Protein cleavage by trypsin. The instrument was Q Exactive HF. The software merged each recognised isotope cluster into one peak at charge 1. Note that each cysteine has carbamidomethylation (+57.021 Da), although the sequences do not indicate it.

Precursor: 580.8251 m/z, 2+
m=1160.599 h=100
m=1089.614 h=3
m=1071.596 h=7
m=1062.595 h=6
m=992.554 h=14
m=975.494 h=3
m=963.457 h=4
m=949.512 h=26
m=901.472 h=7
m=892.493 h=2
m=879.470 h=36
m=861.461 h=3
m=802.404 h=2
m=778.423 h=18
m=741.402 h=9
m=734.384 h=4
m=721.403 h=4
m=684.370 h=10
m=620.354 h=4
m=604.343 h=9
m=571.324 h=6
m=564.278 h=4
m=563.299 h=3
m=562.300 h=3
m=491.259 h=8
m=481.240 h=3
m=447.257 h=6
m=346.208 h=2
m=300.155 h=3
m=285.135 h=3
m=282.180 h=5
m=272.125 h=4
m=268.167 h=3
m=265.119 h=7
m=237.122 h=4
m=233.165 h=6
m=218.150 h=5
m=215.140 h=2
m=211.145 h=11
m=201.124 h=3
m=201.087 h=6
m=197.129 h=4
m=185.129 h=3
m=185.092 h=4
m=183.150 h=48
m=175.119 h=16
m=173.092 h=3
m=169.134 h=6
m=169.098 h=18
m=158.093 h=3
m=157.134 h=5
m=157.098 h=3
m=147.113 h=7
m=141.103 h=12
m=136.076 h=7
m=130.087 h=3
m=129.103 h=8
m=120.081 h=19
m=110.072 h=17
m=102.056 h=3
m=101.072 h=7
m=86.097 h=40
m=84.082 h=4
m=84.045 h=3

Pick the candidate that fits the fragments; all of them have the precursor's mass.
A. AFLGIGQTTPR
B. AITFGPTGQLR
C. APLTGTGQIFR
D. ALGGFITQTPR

The answer is APLTGTGQIFR, option C.

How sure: 99%
Peak assignments: 175.12 y1+, 620.35 y5+, 721.40 y6+, 778.42 y7+, 879.47 y8+, 992.55 y9+, 1089.61 y10+, 169.10 b2+, 282.18 b3+, 158.09 y1-NH3+, 861.46 y8-H2O+, 1071.60 y10-H2O+, 141.10 a2+, 84.05 immonium Q-NH3, 86.10 immonium L/I, 101.07 immonium Q, 120.08 immonium F